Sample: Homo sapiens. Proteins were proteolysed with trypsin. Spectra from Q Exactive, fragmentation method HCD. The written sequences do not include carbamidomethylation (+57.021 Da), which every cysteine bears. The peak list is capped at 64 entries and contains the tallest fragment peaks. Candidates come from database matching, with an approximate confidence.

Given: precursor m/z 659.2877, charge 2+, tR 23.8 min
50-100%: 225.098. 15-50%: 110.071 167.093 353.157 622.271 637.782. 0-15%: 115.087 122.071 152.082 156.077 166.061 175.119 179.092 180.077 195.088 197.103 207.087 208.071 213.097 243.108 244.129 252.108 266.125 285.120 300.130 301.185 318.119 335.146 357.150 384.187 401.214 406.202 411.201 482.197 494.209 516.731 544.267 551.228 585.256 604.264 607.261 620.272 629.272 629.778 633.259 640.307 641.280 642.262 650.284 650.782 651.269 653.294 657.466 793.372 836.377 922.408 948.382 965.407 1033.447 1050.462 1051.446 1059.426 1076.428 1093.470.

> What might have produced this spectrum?
SHQEDRAGHGHS, probability 0.99

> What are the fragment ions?
243.108: y(2)
300.130: y(3)
494.209: y(5)
836.377: y(8)
965.407: y(9)
1093.470: y(10)
225.098: b(2)
353.157: b(3)
482.197: b(4)
948.382: y(9)-NH3
607.261: y(11)-NH3 2+
207.087: b(2)-H2O
335.146: b(3)-H2O
197.103: a(2)
650.284: precursor-H2O 2+
650.782: precursor-NH3 2+
167.093: int GH-CO
195.088: int GH
252.108: int GHG
266.125: int HQ
110.071: Imm-H

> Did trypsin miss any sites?
The number of missed sites is 1: after R6.

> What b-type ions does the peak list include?
b2, b3 and b4.

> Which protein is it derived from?
Filaggrin (FLG, P20930), residues 2608 to 2619.